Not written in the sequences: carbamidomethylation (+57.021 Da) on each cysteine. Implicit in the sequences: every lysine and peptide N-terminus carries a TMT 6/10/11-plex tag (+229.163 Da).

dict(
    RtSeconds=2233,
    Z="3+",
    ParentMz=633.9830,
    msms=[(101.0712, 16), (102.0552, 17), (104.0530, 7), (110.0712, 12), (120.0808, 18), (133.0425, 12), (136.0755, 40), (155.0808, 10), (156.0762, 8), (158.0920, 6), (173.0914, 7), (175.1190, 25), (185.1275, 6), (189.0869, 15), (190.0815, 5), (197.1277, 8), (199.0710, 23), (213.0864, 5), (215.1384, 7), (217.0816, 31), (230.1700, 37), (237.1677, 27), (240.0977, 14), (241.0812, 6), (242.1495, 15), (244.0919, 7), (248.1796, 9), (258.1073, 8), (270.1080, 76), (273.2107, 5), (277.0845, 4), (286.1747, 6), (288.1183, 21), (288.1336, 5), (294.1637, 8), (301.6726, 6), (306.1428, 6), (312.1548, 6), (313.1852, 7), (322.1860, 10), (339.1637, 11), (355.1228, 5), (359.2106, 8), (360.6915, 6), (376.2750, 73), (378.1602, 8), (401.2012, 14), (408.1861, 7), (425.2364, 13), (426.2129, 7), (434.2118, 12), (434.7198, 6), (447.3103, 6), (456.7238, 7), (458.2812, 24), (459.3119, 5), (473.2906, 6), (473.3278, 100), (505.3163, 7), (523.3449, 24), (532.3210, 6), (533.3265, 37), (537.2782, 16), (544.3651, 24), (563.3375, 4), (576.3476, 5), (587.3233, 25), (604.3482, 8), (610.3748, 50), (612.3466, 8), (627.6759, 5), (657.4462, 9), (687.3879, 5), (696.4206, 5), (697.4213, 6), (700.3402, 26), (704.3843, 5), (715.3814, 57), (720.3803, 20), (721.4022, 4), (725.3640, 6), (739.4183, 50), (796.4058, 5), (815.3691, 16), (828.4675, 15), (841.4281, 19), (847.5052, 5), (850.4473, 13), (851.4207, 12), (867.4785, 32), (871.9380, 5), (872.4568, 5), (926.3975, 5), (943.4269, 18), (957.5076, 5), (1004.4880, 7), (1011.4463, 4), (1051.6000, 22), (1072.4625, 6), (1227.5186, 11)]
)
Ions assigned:
| m/z | ion |
|---|---|
| 101.0712 | immonium Q |
| 102.0552 | immonium E |
| 120.0808 | immonium F |
| 136.0755 | immonium Y |
| 158.0920 | y1-NH3 |
| 175.1190 | y1 |
| 230.1700 | tag ion |
| 322.1860 | y2 |
| 359.2106 | b1 |
| 408.1861 | y6²⁺ |
| 458.2812 | b2 |
| 537.2782 | y4 |
| 587.3233 | b3 |
| 687.3879 | a4 |
| 700.3402 | y5 |
| 715.3814 | b4 |
| 815.3691 | y6 |
| 828.4675 | b5 |
| 926.3975 | y7-NH3 |
| 943.4269 | y7 |
| 957.5076 | b6 |
| 1072.4625 | y8 |
Putative peptide: EVEQLEQDYSQFR
Est. probability: 99%
Precursor mass error: +3.1 ppm; Explained intensity: 27%; Protein: C4-type zinc ribbon domain-containing protein (DQK91_07110, A0A6P1ZM74); Location: 34-46; Organism: Oceanidesulfovibrio marinus; Precursor neutral mass: 1898.927 Da; Residues whose order the peaks leave open: S10-Q11

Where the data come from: Sample species: Oceanidesulfovibrio marinus. Sample conditions: run type: fraction series; strain: CS1; material: cells. Protein cleavage by trypsin. Instrument: Q Exactive Plus; fragmentation: HCD.